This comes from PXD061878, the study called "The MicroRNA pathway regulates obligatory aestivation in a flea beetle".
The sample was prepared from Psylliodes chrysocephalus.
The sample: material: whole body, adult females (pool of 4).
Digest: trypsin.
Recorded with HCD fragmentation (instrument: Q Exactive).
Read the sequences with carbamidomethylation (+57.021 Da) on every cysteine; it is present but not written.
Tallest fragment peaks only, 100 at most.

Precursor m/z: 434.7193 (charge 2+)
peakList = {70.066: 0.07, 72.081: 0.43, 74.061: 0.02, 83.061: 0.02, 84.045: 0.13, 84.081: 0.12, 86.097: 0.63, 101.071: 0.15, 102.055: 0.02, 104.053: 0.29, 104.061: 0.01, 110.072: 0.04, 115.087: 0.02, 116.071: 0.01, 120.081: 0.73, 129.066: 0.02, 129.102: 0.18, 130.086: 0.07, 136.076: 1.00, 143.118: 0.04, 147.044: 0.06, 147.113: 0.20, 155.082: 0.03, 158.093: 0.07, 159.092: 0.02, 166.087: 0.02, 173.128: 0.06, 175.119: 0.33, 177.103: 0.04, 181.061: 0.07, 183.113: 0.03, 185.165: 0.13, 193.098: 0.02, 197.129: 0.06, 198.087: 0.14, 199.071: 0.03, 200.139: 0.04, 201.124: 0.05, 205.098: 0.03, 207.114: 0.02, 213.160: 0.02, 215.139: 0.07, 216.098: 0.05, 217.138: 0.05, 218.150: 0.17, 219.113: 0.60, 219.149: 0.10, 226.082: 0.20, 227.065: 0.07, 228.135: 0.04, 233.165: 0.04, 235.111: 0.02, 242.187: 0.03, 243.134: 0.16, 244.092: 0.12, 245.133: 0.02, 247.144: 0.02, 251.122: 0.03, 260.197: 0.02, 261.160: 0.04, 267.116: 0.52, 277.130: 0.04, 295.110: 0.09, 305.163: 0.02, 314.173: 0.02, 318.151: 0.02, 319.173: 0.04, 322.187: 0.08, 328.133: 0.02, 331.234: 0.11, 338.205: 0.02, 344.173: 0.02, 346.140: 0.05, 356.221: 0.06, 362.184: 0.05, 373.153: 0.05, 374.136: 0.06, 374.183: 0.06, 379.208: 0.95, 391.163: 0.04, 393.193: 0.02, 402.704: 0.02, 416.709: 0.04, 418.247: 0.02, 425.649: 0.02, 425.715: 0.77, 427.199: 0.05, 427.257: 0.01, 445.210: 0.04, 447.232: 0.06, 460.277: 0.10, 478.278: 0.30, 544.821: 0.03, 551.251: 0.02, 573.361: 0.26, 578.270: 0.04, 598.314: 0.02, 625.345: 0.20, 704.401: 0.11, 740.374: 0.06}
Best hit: QDFVGFR
Chance of being right: 0.99
Mods: none; Calculated monoisotopic mass: 867.4239 Da; Error: +0.2 ppm; Share of listed intensity explained: 43%; Cleavages seen: 6 of 6; Protein: Integrin beta (PSYICH_LOCUS2366, A0A9P0G808); Taxon: Psylliodes chrysocephalus; Measured neutral mass: 867.424 Da; Stretches of unproven order: none
Peak annotations:
mz,ion
72.081,imm(V)
84.045,imm(Q-17)
101.071,a1
120.081,imm(F)
158.093,y1-17
175.119,y1
177.103,int GF-28
205.098,int GF
216.098,a2
219.149,int FV-28
226.082,b2-18
227.065,b2-17
244.092,b2
247.144,int FV
305.163,y2-17
322.187,y2
362.184,y3-17
373.153,b3-18
374.136,b3-17
379.208,y3
391.163,b3
425.715,precursor-18^2
478.278,y4
625.345,y5
740.374,y6